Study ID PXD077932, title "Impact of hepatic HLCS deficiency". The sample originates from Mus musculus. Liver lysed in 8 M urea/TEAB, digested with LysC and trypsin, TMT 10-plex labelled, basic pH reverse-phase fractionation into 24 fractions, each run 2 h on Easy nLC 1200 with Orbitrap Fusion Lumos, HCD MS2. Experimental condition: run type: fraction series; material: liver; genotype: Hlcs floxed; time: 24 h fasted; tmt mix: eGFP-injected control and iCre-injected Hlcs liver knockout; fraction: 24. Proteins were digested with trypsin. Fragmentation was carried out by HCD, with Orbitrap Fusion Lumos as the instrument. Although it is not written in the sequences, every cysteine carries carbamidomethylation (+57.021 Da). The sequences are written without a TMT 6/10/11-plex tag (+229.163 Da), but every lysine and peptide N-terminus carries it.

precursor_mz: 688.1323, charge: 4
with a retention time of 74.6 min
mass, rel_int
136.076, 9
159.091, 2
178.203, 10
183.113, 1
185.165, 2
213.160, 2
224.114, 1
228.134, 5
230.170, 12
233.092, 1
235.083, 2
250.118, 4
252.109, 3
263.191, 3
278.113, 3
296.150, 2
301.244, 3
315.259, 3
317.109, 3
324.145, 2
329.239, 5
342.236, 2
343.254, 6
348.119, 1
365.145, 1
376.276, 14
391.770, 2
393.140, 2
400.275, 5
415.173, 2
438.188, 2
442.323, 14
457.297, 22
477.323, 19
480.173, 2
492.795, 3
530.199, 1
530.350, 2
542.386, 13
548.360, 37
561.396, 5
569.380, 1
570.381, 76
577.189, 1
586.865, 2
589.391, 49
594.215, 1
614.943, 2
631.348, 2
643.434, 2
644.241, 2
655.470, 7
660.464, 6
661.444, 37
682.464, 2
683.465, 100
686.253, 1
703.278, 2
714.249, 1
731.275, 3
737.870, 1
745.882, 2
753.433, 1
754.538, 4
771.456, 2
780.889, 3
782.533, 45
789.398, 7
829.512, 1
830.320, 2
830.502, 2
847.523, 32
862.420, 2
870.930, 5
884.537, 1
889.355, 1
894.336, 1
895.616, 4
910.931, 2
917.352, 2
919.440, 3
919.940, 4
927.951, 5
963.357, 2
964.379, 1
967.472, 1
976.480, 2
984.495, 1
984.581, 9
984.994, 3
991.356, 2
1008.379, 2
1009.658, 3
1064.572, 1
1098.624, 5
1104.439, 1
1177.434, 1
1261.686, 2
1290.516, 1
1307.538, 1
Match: VAGLLVLNYSNDYNHWLATK
Estimated probability: 0.99
Could also be: -
Modifications: only the fixed ones
Calculated monoisotopic mass: 2748.5005 Da
Precursor mass error: -0.1 ppm
Bond coverage: 18 of 19
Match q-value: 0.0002
Protein's organism: Mus musculus
Measured neutral mass: 2748.500 Da
Residues the ladder does not order: N11-D12
Labelled peaks: 136.08 = immonium Y, 159.09 = immonium W, 185.17 = internal LV-CO, 213.16 = internal LV, 224.11 = internal NH-CO, 228.13 = internal LN, 230.17 = cleaved tag, 250.12 = internal NY-CO, 252.11 = internal NH, 278.11 = internal NY, 296.15 = internal HW-CO, 301.24 = a1, 317.11 = internal SND, 324.15 = internal HW, 329.24 = b1, 365.15 = internal NYS, 376.28 = y1, 393.14 = internal NDY, 400.28 = b2, 415.17 = internal YNH, 438.19 = internal NHW, 457.30 = b3, 477.32 = y2, 480.17 = internal YSND, 492.80 = y6(2+), 530.20 = internal DYNH, 530.35 = y3-H2O, 542.39 = a4, 548.36 = y3, 570.38 = b4, 631.35 = y8(2+), 643.43 = y4-H2O, 655.47 = a5, 661.44 = y4, 683.47 = b5, 745.88 = y10(2+), 754.54 = a6, 780.89 = y11-NH3(2+), 782.53 = b6, 789.40 = y11(2+), 829.51 = y5-H2O, 830.50 = y5-NH3, 847.52 = y5, 862.42 = y12-NH3(2+), 870.93 = y12(2+), 895.62 = b7, 919.44 = y13-NH3(2+), 919.94 = y13-NH3(2+) isotope, 927.95 = y13(2+), 984.50 = y14(2+), 984.58 = y6, 984.99 = y14(2+) isotope, 1009.66 = b8, 1098.62 = y7, 1261.69 = y8